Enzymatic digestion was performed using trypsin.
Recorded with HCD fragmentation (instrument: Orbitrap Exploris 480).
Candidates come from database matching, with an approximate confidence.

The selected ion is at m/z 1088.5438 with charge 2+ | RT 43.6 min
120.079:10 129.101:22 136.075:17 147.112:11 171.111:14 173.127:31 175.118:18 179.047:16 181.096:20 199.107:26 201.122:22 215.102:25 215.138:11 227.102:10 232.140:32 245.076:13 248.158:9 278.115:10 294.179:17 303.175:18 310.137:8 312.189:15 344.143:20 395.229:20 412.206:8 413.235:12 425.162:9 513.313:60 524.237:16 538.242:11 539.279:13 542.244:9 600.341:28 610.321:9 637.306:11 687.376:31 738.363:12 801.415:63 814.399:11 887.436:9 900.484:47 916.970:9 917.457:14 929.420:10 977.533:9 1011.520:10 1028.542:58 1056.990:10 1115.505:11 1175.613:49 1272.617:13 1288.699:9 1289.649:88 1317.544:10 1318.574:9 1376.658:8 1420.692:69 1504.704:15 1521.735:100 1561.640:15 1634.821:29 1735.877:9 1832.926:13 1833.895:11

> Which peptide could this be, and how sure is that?
1. VDEPTLTMNFQVNSSPLAGR (prob. 99%)

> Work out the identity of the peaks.
175.118 (y1 +R), 232.140 (y2 +G), 303.175 (y3 +A), 513.313 (y5 +PL), 600.341 (y6 +S), 687.376 (y7 +S), 801.415 (y8 +N), 900.484 (y9 +V), 1028.542 (y10 +Q), 1175.613 (y11 +F), 1289.649 (y12 +N), 1420.692 (y13 +M), 1521.735 (y14 +T), 1634.821 (y15 +L), 1735.877 (y16 +T), 1832.926 (y17 +P), 916.970 (y17++), 215.102 (b2 +VD), 344.143 (b3 +E), 542.244 (b5 +PT), 1011.520 (y10-NH3), 1272.617 (y12-NH3), 1504.704 (y14-NH3), 524.237 (b5-H2O), 637.306 (b6-H2O), 738.363 (b7-H2O), 171.111 (int PT-CO), 181.096 (int PT-H2O), 199.107 (int PT), 215.138 (int TL), 227.102 (int EP), 245.076 (int DE), 294.179 (int PTL-H2O), 312.189 (int PTL), 413.235 (int PTLT), 120.079 (immonium F)